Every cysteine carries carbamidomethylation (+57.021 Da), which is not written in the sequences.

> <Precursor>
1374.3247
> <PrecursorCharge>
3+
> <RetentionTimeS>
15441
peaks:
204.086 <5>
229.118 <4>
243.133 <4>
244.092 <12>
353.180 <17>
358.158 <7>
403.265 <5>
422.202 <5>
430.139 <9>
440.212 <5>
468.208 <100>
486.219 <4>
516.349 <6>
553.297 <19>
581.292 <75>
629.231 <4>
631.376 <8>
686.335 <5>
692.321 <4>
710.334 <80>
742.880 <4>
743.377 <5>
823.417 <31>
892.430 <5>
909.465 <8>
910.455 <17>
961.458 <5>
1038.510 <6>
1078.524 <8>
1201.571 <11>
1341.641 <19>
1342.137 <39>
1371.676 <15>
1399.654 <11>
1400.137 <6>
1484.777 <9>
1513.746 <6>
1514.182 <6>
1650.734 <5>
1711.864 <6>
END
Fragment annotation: 403.265 (y3 +KQK); 516.349 (y4 +L); 631.376 (y5 +D); 909.465 (y7 +YD); 1038.510 (y8 +E); 1201.571 (y9 +Y); 1371.676 (y11 +GL); 686.335 (y11 2+); 742.880 (y12 2+ +L); 1341.641 (y25 2+); 353.180 (b3 +(pyro)-QIQ); 468.208 (b4 +D); 581.292 (b5 +L); 710.334 (b6 +E); 823.417 (b7 +L); 910.455 (b8 +S); 692.321 (b6-H2O); 892.430 (b8-H2O); 440.212 (a4); 553.297 (a5); 229.118 (internal DL); 243.133 (internal LE); 244.092 (internal QD); 358.158 (internal DLE); 430.139 (internal DPCG); 486.219 (internal QDLE); 629.231 (internal PCGDAQ); 743.377 (y12 2+ 13C); 1342.137 (y25 2+ 13C)
Putative IDs:
* (pyro)-QIQDLELSSVEVDPCGDAQAAAEGAVLGLYEYDDLKQK (confidence 0.90)
Chemical formula: C178H278N44O66S; Calculated mass: 4119.9471 Da; Mass error: +1.3 ppm; Protein: Cytosol aminopeptidase (LAP3, P28838); Location: 131-168; Taxon: Homo sapiens

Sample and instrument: Organism of origin: Homo sapiens. Experimental condition: material: ejaculated spermatozoa. Proteolysis: trypsin. Acquired with HCD fragmentation.